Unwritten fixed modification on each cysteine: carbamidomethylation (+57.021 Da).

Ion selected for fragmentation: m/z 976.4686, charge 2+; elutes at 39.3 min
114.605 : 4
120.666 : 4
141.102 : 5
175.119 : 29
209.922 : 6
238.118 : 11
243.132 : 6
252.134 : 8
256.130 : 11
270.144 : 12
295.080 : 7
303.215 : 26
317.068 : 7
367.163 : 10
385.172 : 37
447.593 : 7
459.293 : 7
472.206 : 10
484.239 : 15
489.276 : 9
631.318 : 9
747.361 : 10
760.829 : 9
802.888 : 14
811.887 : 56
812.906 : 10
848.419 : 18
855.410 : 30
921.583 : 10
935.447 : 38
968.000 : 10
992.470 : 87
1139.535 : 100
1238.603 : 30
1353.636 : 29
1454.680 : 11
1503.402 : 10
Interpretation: LESPATDVFGSTEEGEKR
Conf.: 99%
Not ruled out: none close
Elemental formula: C82H130N22O33
Mass error: +2.9 ppm
Share of listed intensity explained: 83%
Bond coverage: 13 of 17
What each peak is: y1 (175.119), internal SPA-H2O (238.118), b2 (243.132), internal PAT-H2O (252.134), internal SPA (256.130), internal PAT (270.144), y2 (303.215), internal ESPA (385.172), internal PATDV (484.239), y4 (489.276), y6 (747.361), y15-H2O²⁺ (802.888), y15²⁺ (811.887), y7 (848.419), y16²⁺ (855.410), y8 (935.447), y9 (992.470), y10 (1139.535), y11 (1238.603), y12 (1353.636), y13 (1454.680)

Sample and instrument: Taxonomy: Homo sapiens. Fragmentation = HCD.